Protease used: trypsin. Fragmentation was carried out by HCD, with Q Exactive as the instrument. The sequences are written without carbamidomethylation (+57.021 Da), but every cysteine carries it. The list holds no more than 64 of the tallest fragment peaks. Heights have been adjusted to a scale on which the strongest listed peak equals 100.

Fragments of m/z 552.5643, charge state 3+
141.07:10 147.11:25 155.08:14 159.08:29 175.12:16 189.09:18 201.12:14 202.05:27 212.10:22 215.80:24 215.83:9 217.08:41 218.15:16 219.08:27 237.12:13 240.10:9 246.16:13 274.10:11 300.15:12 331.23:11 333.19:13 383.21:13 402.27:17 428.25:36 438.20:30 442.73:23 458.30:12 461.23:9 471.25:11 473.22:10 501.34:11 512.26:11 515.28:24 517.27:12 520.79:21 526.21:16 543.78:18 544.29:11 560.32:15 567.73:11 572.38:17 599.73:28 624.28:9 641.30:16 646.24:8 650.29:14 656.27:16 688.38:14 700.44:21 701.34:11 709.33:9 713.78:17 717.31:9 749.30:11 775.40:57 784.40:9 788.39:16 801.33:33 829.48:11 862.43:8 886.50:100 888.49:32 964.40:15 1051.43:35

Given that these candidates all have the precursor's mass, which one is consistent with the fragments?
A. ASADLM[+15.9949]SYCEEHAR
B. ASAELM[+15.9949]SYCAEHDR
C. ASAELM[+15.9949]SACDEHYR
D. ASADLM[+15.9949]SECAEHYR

A (ASADLM[+15.9949]SYCEEHAR).

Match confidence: 99%
Ion assignments: 1051.43 y8; 801.33 y6; 159.08 b2; 599.73 y9++; 212.10 b3-H2O; 713.78 y11++; 175.12 y1; 656.27 y10++; 641.30 y5; 526.21 y8++; 964.40 y7; 246.16 y2; 383.21 y3; 300.15 ADL internal; 567.73 y9-CH4SO++; 274.10 SAD internal; 512.26 y4; 749.30 y12++; 141.07 b2-H2O; 717.31 y12-CH4SO++; 624.28 y5-NH3